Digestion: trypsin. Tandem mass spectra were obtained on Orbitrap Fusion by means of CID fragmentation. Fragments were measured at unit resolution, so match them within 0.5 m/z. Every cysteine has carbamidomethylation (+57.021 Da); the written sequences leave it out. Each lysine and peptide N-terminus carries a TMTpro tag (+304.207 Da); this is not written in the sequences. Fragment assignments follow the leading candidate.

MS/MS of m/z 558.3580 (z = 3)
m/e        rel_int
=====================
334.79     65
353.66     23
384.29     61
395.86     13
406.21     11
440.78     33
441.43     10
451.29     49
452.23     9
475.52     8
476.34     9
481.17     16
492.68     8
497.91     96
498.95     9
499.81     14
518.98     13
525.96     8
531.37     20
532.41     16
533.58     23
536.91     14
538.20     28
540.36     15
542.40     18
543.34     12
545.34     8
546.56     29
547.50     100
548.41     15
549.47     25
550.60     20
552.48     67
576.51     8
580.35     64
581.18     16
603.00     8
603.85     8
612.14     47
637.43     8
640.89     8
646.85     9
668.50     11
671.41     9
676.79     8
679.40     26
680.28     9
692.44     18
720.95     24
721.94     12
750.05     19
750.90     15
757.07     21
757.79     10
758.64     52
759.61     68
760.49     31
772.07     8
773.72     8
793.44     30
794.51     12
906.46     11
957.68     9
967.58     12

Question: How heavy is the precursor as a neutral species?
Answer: Neutral mass: 1672.052 Da; formula: (m/z − 1.00728) × 3.

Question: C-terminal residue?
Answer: It is lysine (K).

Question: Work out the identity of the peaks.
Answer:
451.29 → y1
580.35 → y2
679.40 → y3
793.44 → y4
906.46 → y5
531.37 → b2
668.50 → b3
334.79 → b3 2+
384.29 → b4 2+
440.78 → b5 2+
497.91 → b6 2+
547.50 → b7 2+
612.14 → b8 2+
603.00 → b8-H2O 2+
552.48 → p-H2O 3+
452.23 → y1 13C
581.18 → y2 13C
680.28 → y3 13C
794.51 → y4 13C

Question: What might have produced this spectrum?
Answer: {"LIHVLNVEK": 0.99}

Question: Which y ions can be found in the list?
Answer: y1, y2, y3, y4 and y5.

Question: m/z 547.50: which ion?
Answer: The peak at m/z 547.50 is the ion b7 2+, which here means the first 7 residues (LIHVLNV), charge 2+.

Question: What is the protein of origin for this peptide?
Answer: WD repeat-containing protein 62 (WDR62, O43379), residues 560 to 568.

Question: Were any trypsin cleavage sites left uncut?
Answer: Zero.